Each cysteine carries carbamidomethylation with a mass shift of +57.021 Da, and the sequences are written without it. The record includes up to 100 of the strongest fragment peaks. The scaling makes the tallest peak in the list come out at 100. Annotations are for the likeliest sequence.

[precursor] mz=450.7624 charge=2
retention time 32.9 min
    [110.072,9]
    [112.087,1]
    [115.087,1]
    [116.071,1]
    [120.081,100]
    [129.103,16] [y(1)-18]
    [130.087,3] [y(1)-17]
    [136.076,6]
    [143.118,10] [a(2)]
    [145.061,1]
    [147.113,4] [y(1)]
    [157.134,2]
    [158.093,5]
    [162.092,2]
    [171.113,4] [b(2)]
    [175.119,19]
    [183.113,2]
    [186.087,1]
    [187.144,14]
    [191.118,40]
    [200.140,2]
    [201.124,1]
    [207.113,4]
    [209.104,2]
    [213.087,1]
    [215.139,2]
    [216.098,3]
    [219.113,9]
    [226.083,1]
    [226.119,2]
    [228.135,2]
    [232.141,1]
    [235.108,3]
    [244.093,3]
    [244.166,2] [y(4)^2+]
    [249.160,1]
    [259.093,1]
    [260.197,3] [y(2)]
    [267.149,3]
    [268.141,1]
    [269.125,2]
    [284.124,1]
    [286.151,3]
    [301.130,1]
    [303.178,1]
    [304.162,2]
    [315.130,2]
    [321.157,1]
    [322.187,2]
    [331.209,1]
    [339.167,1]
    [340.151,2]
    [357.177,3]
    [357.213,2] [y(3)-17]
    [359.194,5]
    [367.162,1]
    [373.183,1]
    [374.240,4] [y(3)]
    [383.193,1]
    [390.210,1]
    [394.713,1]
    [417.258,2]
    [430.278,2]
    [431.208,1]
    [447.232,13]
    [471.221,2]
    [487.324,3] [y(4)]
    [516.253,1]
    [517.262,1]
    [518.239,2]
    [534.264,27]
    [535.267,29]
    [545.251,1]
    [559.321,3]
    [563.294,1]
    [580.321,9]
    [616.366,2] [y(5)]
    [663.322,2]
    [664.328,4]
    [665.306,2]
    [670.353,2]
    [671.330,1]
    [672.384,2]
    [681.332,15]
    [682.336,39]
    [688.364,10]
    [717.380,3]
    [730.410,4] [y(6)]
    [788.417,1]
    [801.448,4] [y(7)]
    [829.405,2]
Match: VANELNIK
How sure: highly likely, 90%
Modifications: none | Elemental formula: C39H69N11O13 | Error: +2.9 ppm | Intensity explained: 12% | Bond coverage: 7 of 7 | Protein's organism: Mus musculus
Likely also present: AFFSGSQR (2+), giving 175.119 -> y(1), 219.113 -> b(2), 303.178 -> y(2), 390.210 -> y(3), 447.232 -> y(4), 534.264 -> y(5), 681.332 -> y(6)

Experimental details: The specimen is from Mus musculus. The sample was digested using trypsin. Instrument: Q Exactive HF (fragmentation by HCD).